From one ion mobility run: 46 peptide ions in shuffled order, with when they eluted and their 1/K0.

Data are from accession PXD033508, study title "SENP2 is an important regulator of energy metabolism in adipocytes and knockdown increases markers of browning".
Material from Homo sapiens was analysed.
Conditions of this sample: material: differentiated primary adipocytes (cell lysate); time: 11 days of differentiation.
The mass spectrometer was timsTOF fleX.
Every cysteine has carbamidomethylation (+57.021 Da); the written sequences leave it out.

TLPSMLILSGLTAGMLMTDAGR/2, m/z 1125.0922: 81.2 min, 1/K0 1.280
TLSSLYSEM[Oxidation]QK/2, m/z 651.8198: 17.5 min, 1/K0 0.902
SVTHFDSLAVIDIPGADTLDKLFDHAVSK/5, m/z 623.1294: 78.6 min, 1/K0 0.883
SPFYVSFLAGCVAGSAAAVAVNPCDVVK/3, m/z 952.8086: 79.4 min, 1/K0 1.212
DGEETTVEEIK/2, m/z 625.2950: 12.1 min, 1/K0 0.903
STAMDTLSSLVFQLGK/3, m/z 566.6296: 79.9 min, 1/K0 0.851
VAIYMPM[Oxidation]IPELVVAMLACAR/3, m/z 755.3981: 81.2 min, 1/K0 0.993
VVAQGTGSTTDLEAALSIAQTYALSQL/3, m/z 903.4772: 81.0 min, 1/K0 1.120
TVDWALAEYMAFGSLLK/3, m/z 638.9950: 80.5 min, 1/K0 0.910
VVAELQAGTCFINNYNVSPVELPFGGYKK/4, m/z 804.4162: 65.9 min, 1/K0 0.994
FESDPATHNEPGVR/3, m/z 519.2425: 6.3 min, 1/K0 0.811
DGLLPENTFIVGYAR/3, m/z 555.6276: 60.9 min, 1/K0 0.818
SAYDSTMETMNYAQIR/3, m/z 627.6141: 37.8 min, 1/K0 0.879
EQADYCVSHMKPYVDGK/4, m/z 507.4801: 17.1 min, 1/K0 0.805
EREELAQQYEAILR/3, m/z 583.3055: 39.1 min, 1/K0 0.819
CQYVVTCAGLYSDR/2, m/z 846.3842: 30.7 min, 1/K0 1.043
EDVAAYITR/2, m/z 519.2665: 25.9 min, 1/K0 0.827
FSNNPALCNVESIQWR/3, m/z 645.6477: 48.7 min, 1/K0 0.854
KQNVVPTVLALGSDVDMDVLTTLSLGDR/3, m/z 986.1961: 80.1 min, 1/K0 1.028
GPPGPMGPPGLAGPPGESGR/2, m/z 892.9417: 28.0 min, 1/K0 1.048
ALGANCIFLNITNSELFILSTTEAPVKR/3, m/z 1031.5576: 80.0 min, 1/K0 1.196
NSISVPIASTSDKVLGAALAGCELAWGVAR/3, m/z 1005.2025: 78.9 min, 1/K0 1.237
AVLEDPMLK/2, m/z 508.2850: 30.9 min, 1/K0 0.810
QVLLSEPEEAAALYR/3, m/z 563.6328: 45.5 min, 1/K0 0.845
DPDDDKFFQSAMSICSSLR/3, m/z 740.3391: 61.8 min, 1/K0 0.867
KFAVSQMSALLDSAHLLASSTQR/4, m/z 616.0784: 65.8 min, 1/K0 0.860
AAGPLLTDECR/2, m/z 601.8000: 15.4 min, 1/K0 0.881
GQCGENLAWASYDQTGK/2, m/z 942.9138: 31.1 min, 1/K0 1.072
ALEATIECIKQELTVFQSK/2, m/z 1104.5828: 78.7 min, 1/K0 1.293
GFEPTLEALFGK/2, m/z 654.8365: 71.4 min, 1/K0 0.902
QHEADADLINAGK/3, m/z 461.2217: 7.9 min, 1/K0 0.745
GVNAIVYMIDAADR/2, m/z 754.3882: 72.2 min, 1/K0 0.991
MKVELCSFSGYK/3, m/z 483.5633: 32.0 min, 1/K0 0.786
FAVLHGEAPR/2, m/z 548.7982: 12.4 min, 1/K0 0.888
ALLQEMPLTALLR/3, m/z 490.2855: 79.1 min, 1/K0 0.778
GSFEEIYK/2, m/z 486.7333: 22.6 min, 1/K0 0.793
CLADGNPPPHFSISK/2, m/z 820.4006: 23.3 min, 1/K0 1.017
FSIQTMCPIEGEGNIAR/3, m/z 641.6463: 45.2 min, 1/K0 0.888
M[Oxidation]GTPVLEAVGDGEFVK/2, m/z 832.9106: 46.0 min, 1/K0 1.034
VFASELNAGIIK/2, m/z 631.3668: 39.6 min, 1/K0 0.918
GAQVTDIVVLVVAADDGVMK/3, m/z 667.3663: 79.9 min, 1/K0 0.936
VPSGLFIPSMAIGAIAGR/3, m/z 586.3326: 78.5 min, 1/K0 0.844
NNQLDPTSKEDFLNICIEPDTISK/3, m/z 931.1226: 52.8 min, 1/K0 0.979
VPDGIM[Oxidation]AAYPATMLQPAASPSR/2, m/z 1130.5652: 44.7 min, 1/K0 1.186
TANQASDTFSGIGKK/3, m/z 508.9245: 9.0 min, 1/K0 0.775
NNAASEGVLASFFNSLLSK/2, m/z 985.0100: 80.4 min, 1/K0 1.142